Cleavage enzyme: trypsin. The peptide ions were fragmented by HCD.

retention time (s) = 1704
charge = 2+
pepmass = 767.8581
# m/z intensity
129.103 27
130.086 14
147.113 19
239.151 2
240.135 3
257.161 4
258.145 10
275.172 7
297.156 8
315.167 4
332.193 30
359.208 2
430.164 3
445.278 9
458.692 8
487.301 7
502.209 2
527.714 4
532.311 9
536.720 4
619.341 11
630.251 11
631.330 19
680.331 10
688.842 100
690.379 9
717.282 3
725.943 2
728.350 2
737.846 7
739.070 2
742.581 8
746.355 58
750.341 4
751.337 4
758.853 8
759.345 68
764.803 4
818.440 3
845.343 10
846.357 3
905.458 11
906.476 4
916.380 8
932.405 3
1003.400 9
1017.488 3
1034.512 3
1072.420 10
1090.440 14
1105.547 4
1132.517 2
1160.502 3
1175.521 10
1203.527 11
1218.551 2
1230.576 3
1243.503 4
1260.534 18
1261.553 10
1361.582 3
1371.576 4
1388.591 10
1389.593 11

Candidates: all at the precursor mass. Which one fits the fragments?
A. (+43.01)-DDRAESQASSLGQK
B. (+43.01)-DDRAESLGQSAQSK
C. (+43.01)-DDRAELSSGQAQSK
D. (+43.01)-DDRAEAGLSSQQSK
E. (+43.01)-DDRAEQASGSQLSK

It's A: (+43.01)-DDRAESQASSLGQK. The b and y ion matches total 25 for A, 11 for B, 9 for C, 9 for D and 12 for E.

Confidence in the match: almost certain
Labelled peaks: 129.10 [y1-H2O], 130.09 [y1-NH3], 147.11 [y1], 257.16 [y2-H2O], 258.15 [y2-NH3], 275.17 [y2], 315.17 [y3-NH3], 332.19 [y3], 430.16 [b3], 445.28 [y4], 458.69 [b8^2], 502.21 [b9^2], 532.31 [y5], 536.72 [b10-H2O^2], 619.34 [y6], 630.25 [b5], 631.33 [y12^2], 680.33 [y13-NH3^2], 688.84 [y13^2], 690.38 [y7], 717.28 [b6], 758.85 [p-H2O^2], 759.35 [p-NH3^2], 818.44 [y8], 845.34 [b7], 905.46 [y9], 916.38 [b8], 1003.40 [b9], 1017.49 [y10-NH3], 1034.51 [y10], 1072.42 [b10-H2O], 1090.44 [b10], 1105.55 [y11], 1203.53 [b11], 1260.53 [b12], 1371.58 [b13-NH3], 1388.59 [b13], 1389.59 [b13+i]